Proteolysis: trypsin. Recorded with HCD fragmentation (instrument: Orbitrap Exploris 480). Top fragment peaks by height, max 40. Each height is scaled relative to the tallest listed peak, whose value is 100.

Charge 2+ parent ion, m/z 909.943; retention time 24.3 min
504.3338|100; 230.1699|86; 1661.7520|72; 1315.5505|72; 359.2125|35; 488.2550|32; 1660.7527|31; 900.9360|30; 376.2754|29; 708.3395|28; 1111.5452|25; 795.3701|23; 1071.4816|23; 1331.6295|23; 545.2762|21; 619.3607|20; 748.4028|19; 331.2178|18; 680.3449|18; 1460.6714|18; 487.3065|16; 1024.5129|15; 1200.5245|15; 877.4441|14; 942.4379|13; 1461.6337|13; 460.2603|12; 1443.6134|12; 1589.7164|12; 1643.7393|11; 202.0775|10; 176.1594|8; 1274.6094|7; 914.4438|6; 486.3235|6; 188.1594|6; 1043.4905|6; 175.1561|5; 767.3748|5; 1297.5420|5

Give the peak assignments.
ion	m/z
y1	376.2754
y2	504.3338
y3	619.3607
y4	748.4028
y5	877.4441
y6	1024.5129
y7	1111.5452
y8	1274.6094
y9	1331.6295
y10	1460.6714
b1	359.2125
b2	488.2550
b3	545.2762
b4	708.3395
b5	795.3701
b6	942.4379
b7	1071.4816
b8	1200.5245
b9	1315.5505
b10	1443.6134
y2-H2O	486.3235
y2-NH3	487.3065
b9-H2O	1297.5420
a1	331.2178
a2	460.2603
a4	680.3449
a5	767.3748
a6	914.4438
a7	1043.4905
precursor-H2O++	900.9360
cleaved tag	230.1699

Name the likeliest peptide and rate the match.
(tmt)-EEGYSFEEDQK(tmt) [0.99]

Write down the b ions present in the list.
b1, b2, b3, b4, b5, b6, b7, b8, b9 and b10.

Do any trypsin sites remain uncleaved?
No missed sites.